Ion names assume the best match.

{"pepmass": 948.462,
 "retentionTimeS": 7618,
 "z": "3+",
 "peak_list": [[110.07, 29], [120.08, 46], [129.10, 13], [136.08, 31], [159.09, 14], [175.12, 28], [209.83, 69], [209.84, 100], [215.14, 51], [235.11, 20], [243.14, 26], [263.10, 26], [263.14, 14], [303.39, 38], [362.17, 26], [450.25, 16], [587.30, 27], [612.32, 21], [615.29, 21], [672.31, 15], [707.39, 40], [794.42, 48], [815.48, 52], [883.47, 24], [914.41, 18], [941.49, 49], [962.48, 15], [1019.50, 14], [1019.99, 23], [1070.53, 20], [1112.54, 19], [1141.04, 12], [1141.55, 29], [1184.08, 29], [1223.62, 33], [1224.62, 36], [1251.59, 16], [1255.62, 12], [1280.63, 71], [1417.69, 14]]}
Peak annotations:
136.08: Imm-Y
159.09: Imm-W
175.12: y1
215.14: a2
243.14: b2
815.48: y7
962.48: y17²⁺
1019.50: y18²⁺
1112.54: y19²⁺
1141.04: y20²⁺
1141.55: y20²⁺+i
ID: EIVGYGWNGTAC[Carbamidomethyl]YADRVDYPLPAVR at M+1 (0.35); or EIVGYGWN[Deamidated]GTAC[Carbamidomethyl]YADRVDYPLPAVR (0.30)
The 1 Da shift has two readings: isotope or deamidation.
Neutral mass: 2842.364 Da (M+1 peak)

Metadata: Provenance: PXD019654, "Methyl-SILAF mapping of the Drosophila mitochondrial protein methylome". The sample is from Drosophila melanogaster. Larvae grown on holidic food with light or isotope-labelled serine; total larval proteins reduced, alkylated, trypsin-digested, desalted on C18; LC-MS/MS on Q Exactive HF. Digestion was done with trypsin. Ions fragmented via HCD.